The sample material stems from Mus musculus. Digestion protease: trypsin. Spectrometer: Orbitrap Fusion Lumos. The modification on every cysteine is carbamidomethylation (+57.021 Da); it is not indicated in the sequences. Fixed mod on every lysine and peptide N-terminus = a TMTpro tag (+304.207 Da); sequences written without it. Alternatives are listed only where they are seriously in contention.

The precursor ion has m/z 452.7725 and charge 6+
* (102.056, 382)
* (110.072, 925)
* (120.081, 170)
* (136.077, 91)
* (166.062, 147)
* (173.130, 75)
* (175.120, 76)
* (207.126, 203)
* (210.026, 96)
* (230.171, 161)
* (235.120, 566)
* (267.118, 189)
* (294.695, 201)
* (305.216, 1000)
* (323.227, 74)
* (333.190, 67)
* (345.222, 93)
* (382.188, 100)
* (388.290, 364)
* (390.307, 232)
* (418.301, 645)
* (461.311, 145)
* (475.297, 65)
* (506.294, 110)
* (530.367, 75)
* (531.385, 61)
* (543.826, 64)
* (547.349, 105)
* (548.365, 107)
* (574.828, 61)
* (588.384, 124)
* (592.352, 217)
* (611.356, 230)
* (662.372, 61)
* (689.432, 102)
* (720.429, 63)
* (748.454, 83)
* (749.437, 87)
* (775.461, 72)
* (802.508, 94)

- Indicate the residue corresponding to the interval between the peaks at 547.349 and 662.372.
  The distance between the peaks is 115.023, which fits the residue mass of aspartate (D), 115.027.

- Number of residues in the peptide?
  Residues: 15.

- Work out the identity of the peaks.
  y2 +HK 588.38, y2(2+) 294.70, y3 +T 689.43, y3(2+) 345.22, y4 +L 802.51, y5(2+) +F 475.30, y6(2+) +H 543.83, y7(2+) +P 592.35, b1 +L 418.30, b2 +E 547.35, b3 +D 662.37, a1 390.31, internal PHF 382.19, internal DTVK 748.45, imm. E 102.06, imm. H 110.07, imm. F 120.08, intact tag 305.22

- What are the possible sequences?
  #1 LEDTVKPHPHFLTHK [very strong]